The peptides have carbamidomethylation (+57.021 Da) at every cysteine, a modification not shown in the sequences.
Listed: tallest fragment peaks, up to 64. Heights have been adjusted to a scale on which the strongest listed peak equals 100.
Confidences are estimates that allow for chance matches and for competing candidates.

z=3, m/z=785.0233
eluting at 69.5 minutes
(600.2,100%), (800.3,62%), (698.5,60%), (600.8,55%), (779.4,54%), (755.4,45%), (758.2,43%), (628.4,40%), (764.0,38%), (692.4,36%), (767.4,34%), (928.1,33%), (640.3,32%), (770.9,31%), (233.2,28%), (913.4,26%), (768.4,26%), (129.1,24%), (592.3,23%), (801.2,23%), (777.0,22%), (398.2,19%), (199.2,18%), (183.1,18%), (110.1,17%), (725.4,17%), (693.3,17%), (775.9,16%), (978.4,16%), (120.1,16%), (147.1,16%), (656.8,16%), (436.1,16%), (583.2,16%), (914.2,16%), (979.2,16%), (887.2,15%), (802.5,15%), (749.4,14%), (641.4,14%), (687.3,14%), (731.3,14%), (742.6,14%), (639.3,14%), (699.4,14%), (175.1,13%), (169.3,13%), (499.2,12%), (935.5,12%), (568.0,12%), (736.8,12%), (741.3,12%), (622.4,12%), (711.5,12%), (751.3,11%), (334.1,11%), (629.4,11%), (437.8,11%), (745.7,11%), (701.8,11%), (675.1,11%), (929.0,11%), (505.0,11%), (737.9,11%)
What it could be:
1) M(ox)IHTGEKPLQCEICGFTCR (99%)
Monoisotopic mass: 2352.0483 Da
Error: -0.1 ppm
Explained intensity: 42%
Order taken from the database: M1-I2, E6-K7, P8-E12, T17-C18
Annotated peaks: Imm-H at 110.1, Imm-F at 120.1, y1 at 175.1, a2 at 233.2, b3 at 398.2, y3 at 436.1, b4 at 499.2, y4 at 583.2, y14+++ at 600.2, y5 at 640.3, y5 isotope at 641.4, b11++ or y10-H2O++ at 656.8, y17+++ at 698.5, y12++ at 770.9, precursor-H2O+++ at 779.4, y6 at 800.3, y6 isotope at 801.2, y7 at 913.4, y15++ at 928.1, y16++ at 978.4

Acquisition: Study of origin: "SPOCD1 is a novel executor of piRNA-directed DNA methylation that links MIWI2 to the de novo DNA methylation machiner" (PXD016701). Sample source (organism): Mus musculus. The study asks how the piRNA-guided protein MIWI2 directs de novo DNA methylation of young transposable elements in male foetal germ cells. Anti-HA affinity purifications from foetal testes of mice carrying HA-tagged SPOCD1 were compared with the same purification from wild-type testes to find SPOCD1-associated proteins, with lysates treated with benzonase. Recorded for this sample: material: foetal testis; time: embryonic day 16.5; genotype: wild type; treatment: benzonase; extract: anti-HA immunoprecipitation. Peptides were produced with trypsin as the protease. Fragment spectra were generated by HCD and measured on Orbitrap Fusion Lumos. The fragment scans are low resolution (about ±0.5 m/z).